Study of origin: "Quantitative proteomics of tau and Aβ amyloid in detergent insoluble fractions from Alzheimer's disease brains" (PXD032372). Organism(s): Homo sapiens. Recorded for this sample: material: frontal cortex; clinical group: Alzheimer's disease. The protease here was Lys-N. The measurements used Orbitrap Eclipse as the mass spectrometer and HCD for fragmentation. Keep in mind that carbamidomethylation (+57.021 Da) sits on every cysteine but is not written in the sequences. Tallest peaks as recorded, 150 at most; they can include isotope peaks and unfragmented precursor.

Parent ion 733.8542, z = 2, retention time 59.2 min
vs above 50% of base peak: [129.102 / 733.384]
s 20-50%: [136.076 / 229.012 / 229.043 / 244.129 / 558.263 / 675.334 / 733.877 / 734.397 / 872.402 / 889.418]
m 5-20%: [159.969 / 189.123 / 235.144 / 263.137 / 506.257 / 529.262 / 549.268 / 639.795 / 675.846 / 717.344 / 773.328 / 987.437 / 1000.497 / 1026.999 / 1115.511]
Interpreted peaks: y2 (189.123), b2 (244.129), b5 (529.262), b7 (773.328), b8 (872.402), b9 (1000.497), b10 (1115.511), b10++ (558.263), b11++ (639.795), internal-YV-CO (235.144), internal-YV (263.137), internal-VKDY (506.257), Y immonium (136.076)
Peptide candidates: {"KN(deam)GDLDEVKDYVA": "very strong, 98%"}
PTMs: deamidation on N2 | Chemical formula: C63H99N15O25 | Calculated mass: 1465.6937 Da | Bonds covered: 7 of 12 | Species: Homo sapiens | Order taken from the database: K1-N2, G3-L5, D6-E7, V12-A13